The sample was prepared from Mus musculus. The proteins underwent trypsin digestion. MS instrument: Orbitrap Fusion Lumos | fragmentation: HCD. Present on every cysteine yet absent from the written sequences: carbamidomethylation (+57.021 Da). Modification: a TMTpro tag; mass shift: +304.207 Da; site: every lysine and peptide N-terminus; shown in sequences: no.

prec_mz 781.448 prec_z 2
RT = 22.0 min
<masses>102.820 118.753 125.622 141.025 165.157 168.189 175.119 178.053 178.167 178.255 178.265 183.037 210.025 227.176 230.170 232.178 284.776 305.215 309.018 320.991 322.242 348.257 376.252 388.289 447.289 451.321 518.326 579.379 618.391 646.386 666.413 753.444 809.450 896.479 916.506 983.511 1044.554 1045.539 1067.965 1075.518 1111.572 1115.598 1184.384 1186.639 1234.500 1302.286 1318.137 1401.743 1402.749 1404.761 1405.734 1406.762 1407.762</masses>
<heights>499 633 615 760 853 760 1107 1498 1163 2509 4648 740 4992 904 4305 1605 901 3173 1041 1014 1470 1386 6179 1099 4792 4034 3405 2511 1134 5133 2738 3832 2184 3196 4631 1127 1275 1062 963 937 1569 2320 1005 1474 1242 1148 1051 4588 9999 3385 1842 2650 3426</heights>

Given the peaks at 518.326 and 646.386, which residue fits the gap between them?
The gap comes to 128.060. The residue that fits is glutamine (Q), residue mass 128.059.

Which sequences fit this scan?
AAAQYSSQK 0.99

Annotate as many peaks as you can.
y1 at 451.321; y2 at 579.379; y3 at 666.413; y4 at 753.444; y5 at 916.506; y7 at 1115.598; y8 at 1186.639; b1 at 376.252; b2 at 447.289; b3 at 518.326; b4 at 646.386; b5 at 809.450; b6 at 896.479; b7 at 983.511; b8 at 1111.572; a1 at 348.257; a4 at 618.391; tag ion at 305.215

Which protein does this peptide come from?
Plakophilin-2 (Pkp2, Q9CQ73), residues 126 to 134.

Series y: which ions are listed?
y1, y2, y3, y4, y5, y7 and y8.

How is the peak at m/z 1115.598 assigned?
You are looking at y7 at m/z 1115.598, which corresponds to the last 7 residues (AQYSSQK), charge 1+.

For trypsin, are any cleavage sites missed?
No.